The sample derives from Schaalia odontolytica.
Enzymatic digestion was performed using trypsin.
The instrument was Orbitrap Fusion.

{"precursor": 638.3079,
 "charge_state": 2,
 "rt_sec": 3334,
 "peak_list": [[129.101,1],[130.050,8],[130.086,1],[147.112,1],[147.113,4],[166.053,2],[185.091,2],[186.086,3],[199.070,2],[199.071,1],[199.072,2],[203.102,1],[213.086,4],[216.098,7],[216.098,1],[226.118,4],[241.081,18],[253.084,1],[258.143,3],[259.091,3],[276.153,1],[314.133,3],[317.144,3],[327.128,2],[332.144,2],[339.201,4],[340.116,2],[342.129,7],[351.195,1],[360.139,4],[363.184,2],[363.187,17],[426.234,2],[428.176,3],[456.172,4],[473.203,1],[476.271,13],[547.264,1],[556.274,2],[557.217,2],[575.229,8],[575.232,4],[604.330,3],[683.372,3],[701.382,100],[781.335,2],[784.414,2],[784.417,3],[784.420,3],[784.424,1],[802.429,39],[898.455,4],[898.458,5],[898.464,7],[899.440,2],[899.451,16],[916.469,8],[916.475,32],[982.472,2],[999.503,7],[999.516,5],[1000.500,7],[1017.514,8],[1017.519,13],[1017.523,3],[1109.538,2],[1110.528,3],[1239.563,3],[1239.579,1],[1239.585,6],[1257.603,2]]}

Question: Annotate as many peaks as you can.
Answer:
y6: 701.38
y7: 802.43
y8: 916.48
b2-H2O: 241.08
y3: 363.19
y8-NH3: 899.45
y4: 476.27
b1: 130.05
int TN: 216.10
y8-H2O: 898.46
y9-NH3: 1000.50
b3-H2O: 342.13
y9-H2O: 999.52
int PQ: 226.12
b3: 360.14
b4-H2O: 456.17
b5: 575.23
int PQL: 339.20
y1: 147.11
y9: 1017.52
y5: 604.33
y6-H2O: 683.37
b2: 259.09
int TNT: 317.14
y7-H2O: 784.42
y2-H2O: 258.14
b5-H2O: 557.22
a3: 332.14
int PQLS: 426.23
y2: 276.15
y1-H2O: 129.10
y6 2+: 351.20
y1-NH3: 130.09

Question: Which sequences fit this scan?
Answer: [Acetyl]-SETNTPQLSEK [almost certain, 99%]